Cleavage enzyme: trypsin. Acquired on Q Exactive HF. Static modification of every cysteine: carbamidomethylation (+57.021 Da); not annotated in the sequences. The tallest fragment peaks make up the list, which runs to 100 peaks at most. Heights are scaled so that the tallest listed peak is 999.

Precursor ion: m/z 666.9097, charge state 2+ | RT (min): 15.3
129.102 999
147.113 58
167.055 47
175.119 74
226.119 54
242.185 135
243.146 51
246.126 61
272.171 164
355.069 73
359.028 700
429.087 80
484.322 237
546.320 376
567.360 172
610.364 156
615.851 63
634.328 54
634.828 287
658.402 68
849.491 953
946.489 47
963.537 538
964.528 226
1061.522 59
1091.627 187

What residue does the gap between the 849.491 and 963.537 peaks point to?
For a gap of 114.046, the match is asparagine (N), with residue mass 114.043.

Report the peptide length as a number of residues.
Its length is 12 residues.

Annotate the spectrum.
849.491 (y8); 963.537 (y9); 546.320 (y10(2+)); 484.322 (b4); 1091.627 (y10); 567.360 (y5); 272.171 (y2); 610.364 (y11(2+)); 242.185 (b2); 175.119 (y1); 658.402 (parent-NH3(2+)); 243.146 (internal KN)

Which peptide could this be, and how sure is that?
1. IKKNPNAPVVPR [high]

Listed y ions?
y1, y2, y5, y8, y9, y10 and y11.

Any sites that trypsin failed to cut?
After K2 and K3; 2 in total.

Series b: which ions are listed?
b2 and b4.